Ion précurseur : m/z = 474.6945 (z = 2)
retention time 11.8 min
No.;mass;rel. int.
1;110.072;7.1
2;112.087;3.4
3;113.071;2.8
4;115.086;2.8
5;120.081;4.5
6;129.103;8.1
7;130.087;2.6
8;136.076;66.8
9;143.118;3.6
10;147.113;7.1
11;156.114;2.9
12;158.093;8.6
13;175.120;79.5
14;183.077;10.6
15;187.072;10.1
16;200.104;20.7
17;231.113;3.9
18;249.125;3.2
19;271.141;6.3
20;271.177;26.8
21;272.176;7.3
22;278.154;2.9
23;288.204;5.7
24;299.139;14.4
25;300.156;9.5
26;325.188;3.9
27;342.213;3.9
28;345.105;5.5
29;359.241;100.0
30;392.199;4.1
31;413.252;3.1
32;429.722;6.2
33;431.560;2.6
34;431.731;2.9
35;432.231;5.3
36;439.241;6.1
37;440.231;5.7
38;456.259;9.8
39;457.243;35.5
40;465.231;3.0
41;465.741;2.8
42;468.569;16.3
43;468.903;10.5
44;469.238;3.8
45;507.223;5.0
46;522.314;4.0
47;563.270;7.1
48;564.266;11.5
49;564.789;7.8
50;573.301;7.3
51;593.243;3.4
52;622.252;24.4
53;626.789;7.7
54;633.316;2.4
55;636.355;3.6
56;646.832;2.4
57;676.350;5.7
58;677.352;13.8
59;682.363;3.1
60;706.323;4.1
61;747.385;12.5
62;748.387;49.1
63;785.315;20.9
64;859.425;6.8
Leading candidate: YYDDNMK, probability 99%
Molecular formula: C41H57N9O15S
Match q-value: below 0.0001
Precursor neutral mass: 947.374 Da
Peak identities: 129.103: y1-H2O | 130.087: y1-NH3 | 136.076: Y immonium | 147.113: y1 | 278.154: y2 | 299.139: a2 | 392.199: y3 | 507.223: y4 | 622.252: y5 | 785.315: y6

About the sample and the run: The study's record names Nitratidesulfovibrio vulgaris str. Hildenborough and Methanococcus maripaludis S2. Sample details: material: whole cells; medium: CCMA medium, anaerobic, 37 °C; time: stationary phase. Proteolysis: trypsin. Spectra from Orbitrap Exploris 480, fragmentation method HCD.